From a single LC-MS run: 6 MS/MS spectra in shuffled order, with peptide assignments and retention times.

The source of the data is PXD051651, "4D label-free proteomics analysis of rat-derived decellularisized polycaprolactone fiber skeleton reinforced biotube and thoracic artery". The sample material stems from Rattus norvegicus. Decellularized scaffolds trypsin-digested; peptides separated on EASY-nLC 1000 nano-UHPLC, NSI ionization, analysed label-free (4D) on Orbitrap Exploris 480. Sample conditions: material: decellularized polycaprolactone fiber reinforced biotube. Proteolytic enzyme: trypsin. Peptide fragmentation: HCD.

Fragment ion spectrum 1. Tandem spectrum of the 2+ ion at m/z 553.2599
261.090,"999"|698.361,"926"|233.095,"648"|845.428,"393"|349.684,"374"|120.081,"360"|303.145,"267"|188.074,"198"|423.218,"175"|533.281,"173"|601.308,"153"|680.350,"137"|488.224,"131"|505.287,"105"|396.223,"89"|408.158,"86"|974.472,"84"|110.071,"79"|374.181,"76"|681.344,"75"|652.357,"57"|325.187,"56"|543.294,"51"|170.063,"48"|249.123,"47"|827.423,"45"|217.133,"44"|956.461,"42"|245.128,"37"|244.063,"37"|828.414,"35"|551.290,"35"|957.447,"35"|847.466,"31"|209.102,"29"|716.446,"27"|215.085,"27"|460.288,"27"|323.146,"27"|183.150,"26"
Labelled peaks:
* 110.071 = Imm-H
* 120.081 = Imm-F
* 209.102 = internal AH
* 217.133 = internal FP-CO
* 233.095 = a2
* 245.128 = internal FP
* 261.090 = b2
* 303.145 = y2
* 323.146 = internal NAH
* 325.187 = internal PLN
* 349.684 = y6++
* 374.181 = y3
* 396.223 = internal PLNA
* 408.158 = b3
* 423.218 = y7++
* 488.224 = y4
* 533.281 = internal PLNAH
* 601.308 = y5
* 698.361 = y6
* 845.428 = y7
* 956.461 = y8-H2O
* 957.447 = y8-NH3
* 974.472 = y8
Proposed sequence: MEFPLNAHF [99%]
Eluted at 77.4 min

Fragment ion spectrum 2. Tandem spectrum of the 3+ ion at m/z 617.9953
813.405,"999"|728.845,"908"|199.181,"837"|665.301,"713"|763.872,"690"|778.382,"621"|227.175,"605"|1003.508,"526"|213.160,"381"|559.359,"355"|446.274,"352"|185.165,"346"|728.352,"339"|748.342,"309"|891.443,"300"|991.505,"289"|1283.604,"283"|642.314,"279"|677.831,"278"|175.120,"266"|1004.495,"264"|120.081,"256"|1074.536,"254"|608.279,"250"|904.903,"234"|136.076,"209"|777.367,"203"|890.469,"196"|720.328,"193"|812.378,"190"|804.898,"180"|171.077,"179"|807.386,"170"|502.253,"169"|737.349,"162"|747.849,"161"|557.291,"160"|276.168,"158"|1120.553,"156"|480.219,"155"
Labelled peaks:
* 136.076 = Imm-Y
* 175.120 = y1
* 185.165 = internal LV-CO
* 199.181 = a2
* 213.160 = internal LV
* 227.175 = b2
* 276.168 = y2
* 642.314 = y10++
* 677.831 = y11++
* 728.352 = y12++
* 763.872 = y13++
* 777.367 = y6
* 804.898 = y14-NH3++
* 813.405 = y14++
* 890.469 = y7
* 991.505 = y8
* 1120.553 = y9
* 1283.604 = y10
Proposed sequence: LLVATAYETLKDEETR [99%]
Eluted at 62.4 min

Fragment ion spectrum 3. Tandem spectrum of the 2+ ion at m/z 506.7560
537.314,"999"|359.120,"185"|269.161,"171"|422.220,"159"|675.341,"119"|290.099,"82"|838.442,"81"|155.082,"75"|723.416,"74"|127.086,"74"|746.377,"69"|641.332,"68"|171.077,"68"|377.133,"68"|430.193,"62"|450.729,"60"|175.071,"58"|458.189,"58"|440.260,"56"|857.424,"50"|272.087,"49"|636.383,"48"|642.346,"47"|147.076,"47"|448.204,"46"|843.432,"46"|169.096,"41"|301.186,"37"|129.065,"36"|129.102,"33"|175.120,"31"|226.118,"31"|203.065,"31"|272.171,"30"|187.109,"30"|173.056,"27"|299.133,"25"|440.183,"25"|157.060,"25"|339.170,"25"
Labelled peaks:
* 147.076 = a2
* 157.060 = b2-H2O
* 169.096 = internal PA
* 175.071 = b2
* 175.120 = y1
* 187.109 = internal SV
* 203.065 = internal SD
* 269.161 = y5++
* 272.087 = b3-H2O
* 272.171 = y2
* 290.099 = b3
* 359.120 = b4-H2O
* 377.133 = b4
* 440.260 = y4
* 458.189 = b5-H2O
* 537.314 = y5
* 636.383 = y6
* 723.416 = y7
* 838.442 = y8
Proposed sequence: SSDSVPPAPR [99%]
Eluted at 10.1 min

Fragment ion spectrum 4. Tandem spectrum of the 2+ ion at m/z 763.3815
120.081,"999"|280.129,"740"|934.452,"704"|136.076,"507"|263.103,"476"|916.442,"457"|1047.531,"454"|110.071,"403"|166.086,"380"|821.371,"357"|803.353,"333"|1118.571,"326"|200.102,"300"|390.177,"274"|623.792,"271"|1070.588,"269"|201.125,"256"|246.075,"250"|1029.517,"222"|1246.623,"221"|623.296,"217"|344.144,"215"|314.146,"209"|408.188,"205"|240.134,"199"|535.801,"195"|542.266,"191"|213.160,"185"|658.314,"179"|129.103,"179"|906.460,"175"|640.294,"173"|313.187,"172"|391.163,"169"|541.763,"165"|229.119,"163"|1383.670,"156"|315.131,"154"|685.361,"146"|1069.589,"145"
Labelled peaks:
* 120.081 = Imm-F
* 136.076 = Imm-Y
* 166.086 = y1
* 200.102 = internal AQ
* 201.125 = internal DL-CO
* 229.119 = internal DL
* 240.134 = b2-H2O
* 263.103 = y2-NH3
* 280.129 = y2
* 313.187 = internal LAQ
* 314.146 = internal AQN
* 390.177 = y3-H2O
* 391.163 = y3-NH3
* 408.188 = y3
* 640.294 = b6-H2O
* 803.353 = b7-H2O
* 821.371 = b7
* 906.460 = a8
* 916.442 = b8-H2O
* 934.452 = b8
* 1029.517 = b9-H2O
* 1047.531 = b9
* 1118.571 = b10
* 1246.623 = b11
Proposed sequence: EKDGDLYILAQNF [99%]
Eluted at 78.8 min

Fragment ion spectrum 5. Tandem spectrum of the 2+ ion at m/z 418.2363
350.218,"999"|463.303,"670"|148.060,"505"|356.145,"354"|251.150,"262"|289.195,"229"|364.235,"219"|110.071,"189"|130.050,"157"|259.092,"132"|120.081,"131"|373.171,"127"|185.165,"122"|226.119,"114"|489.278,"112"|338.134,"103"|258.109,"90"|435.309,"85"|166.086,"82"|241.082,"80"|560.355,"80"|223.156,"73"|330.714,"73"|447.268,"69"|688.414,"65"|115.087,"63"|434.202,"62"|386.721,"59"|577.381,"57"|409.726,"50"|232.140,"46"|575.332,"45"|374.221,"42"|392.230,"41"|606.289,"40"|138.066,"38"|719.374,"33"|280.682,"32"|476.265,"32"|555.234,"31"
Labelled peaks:
* 110.071 = Imm-H
* 130.050 = y1-H2O
* 148.060 = y1
* 185.165 = a2
* 223.156 = internal LH-CO
* 226.119 = internal PQ
* 251.150 = internal LH
* 258.109 = y2-H2O
* 259.092 = y2-NH3
* 280.682 = b5++
* 350.218 = b3
* 356.145 = y3-NH3
* 364.235 = internal LHI
* 373.171 = y3
* 409.726 = precursor-NH3++
* 435.309 = a4
* 463.303 = b4
* 476.265 = internal HIPQ
* 560.355 = b5
* 606.289 = y5-NH3
* 688.414 = b6
* 719.374 = y6-NH3
Proposed sequence: VLHIPQE [90%]
Eluted at 27.2 min

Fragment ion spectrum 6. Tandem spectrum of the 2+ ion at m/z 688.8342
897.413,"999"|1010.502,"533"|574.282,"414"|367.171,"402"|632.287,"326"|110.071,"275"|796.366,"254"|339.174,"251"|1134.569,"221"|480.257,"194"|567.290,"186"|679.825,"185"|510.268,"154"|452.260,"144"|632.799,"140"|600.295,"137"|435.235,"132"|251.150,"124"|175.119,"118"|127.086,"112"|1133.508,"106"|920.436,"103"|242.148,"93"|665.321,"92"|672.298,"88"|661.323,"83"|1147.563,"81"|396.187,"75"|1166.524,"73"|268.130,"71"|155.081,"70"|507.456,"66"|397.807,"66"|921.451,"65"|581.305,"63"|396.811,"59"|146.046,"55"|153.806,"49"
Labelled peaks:
* 110.071 = Imm-H
* 175.119 = y1
* 251.150 = internal HL
* 367.171 = b4
* 435.235 = y3
* 452.260 = a5
* 480.257 = b5
* 574.282 = y9++
* 581.305 = b6
* 665.321 = y5
* 679.825 = precursor-H2O++
* 796.366 = y6
* 897.413 = y7
* 1010.502 = y8
* 1147.563 = y9
Proposed sequence: ASAHLTMTEPYR [99%]
Eluted at 20.6 min